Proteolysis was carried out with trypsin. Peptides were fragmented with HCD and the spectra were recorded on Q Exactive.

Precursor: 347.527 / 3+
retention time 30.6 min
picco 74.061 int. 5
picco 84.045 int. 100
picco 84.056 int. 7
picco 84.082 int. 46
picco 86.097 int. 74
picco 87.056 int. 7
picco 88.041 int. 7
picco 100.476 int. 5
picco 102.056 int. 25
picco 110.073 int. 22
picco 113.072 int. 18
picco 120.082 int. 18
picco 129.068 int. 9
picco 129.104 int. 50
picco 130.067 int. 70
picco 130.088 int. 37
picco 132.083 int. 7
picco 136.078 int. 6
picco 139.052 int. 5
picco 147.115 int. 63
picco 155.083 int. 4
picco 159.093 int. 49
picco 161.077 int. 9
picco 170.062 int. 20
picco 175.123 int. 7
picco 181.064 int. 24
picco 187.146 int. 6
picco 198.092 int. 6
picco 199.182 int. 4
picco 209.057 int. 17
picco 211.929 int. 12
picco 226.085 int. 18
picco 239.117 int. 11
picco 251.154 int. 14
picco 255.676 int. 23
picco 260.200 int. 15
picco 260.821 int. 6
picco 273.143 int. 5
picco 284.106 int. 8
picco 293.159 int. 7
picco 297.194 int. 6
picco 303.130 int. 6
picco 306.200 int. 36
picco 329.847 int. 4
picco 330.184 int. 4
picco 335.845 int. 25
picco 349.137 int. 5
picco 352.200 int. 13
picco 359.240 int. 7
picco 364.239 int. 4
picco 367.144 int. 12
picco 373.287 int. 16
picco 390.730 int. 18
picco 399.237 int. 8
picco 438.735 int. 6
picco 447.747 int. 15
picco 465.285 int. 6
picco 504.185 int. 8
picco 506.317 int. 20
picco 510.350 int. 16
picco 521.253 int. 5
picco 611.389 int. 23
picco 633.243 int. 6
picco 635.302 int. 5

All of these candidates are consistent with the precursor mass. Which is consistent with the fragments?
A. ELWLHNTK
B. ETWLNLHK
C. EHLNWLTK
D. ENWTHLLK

Result: D, ENWTHLLK. b and y ions with a match: 2 for A, 2 for B, 2 for C and 10 for D.

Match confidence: 99%
Marked peaks: 74.06 (y1++), 84.05 (immonium E-H2O), 84.08 (immonium K-NH3), 86.10 (immonium L/I), 87.06 (immonium N), 102.06 (a1+), 110.07 (immonium H), 129.10 (y1-H2O+), 130.09 (y1-NH3+), 147.12 (y1+), 159.09 (immonium W), 187.15 (y3++), 226.09 (b2-H2O+), 239.12 (int. TH), 251.15 (int. HL), 255.68 (y4++), 260.20 (y2+), 297.19 (y5-H2O++), 306.20 (y5++), 352.20 (int. THL), 364.24 (int. HLL), 373.29 (y3+), 390.73 (y6-NH3++), 399.24 (y6++), 447.75 (y7-NH3++), 465.29 (int. THLL), 510.35 (y4+), 611.39 (y5+)